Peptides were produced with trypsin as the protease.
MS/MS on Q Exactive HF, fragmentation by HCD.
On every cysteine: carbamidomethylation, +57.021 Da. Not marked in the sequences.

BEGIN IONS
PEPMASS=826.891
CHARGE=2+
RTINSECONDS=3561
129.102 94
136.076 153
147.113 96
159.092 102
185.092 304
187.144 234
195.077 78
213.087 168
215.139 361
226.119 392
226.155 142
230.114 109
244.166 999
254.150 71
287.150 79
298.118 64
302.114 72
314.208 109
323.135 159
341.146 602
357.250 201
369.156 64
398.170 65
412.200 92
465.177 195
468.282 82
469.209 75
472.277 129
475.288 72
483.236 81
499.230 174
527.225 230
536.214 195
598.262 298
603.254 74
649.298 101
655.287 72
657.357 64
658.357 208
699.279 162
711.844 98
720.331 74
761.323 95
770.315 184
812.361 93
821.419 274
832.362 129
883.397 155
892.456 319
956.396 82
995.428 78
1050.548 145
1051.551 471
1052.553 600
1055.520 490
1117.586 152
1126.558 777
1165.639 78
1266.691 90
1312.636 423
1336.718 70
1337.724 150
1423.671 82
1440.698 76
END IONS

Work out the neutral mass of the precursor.
1651.767 Da, i.e. (m/z − 1.00728) × 2.

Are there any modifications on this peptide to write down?
Negative.

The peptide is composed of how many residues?
The peptide is 13 residues long.

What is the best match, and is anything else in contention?
1. DPQWAYAYWDIPK	99%

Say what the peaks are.
y(1)-H2O 129.102
immonium Y 136.076
y(1) 147.113
immonium W 159.092
a(2) 185.092
b(2)-H2O 195.077
b(2) 213.087
int(PQ) 226.119
y(2)-H2O 226.155
y(2) 244.166
int(WD) 302.114
b(3)-H2O 323.135
b(3) 341.146
y(3) 357.250
int(YAY) 398.170
int(PQW) 412.200
int(YWD) 465.177
int(AYAY) 469.209
y(4) 472.277
int(PQWA) 483.236
a(4) 499.230
b(4) 527.225
int(AYWD) 536.214
b(5) 598.262
y(5) 658.357
y(11)-H2O(2+) 711.844
b(6) 761.323
y(6) 821.419
b(7) 832.362
y(7) 892.456
b(8) 995.428
y(8) 1055.520
y(9) 1126.558
y(10) 1312.636
y(11)-NH3 1423.671
y(11) 1440.698

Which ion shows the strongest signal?
The ion y(2) gives the peak at m/z 244.166; it corresponds to the last 2 residues (PK), charge 1+.

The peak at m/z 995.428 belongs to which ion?
The ion observed at m/z 995.428 is b(8). It represents the first 8 residues (DPQWAYAY), charge 1+.

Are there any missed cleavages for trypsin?
There are none.

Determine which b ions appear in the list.
b2, b3, b4, b5, b6, b7 and b8.